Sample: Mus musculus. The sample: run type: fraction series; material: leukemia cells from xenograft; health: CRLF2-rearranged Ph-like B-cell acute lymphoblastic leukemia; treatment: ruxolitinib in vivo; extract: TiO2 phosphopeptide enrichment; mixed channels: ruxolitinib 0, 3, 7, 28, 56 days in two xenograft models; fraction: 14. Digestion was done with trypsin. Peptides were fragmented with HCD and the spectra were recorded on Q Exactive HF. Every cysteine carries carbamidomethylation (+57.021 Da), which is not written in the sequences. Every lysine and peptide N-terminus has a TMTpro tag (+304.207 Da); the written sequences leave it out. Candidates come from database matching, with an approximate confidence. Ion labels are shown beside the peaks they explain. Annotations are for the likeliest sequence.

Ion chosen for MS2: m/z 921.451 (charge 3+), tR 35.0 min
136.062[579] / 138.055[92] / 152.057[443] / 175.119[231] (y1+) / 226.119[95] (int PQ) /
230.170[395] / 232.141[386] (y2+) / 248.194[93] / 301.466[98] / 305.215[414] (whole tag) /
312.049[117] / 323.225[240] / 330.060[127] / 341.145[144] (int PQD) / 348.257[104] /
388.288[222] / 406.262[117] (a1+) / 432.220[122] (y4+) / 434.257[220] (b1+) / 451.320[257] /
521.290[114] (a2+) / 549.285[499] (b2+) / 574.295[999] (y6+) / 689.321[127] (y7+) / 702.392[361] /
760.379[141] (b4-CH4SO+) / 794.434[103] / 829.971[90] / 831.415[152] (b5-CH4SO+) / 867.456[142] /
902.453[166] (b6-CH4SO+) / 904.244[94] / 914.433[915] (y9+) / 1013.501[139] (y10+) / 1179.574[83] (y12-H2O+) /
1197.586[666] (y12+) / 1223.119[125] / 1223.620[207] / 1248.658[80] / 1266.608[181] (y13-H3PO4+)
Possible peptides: {"EDM[+15.9949]QAAKS[+79.9663]PSVPQDAAAEGR": 0.98}
Mods: oxidation on M3 and phosphorylation on S8 | Elemental formula: C99[13C]14H187N28[15N]4O43PS | Calculated monoisotopic mass: 2761.3239 Da | Share of listed intensity explained: 60% | Bonds covered: 10 of 19 | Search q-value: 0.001 | Protein: GON-4-like protein (Gon4l, Q9DB00) | Location: 1405-1424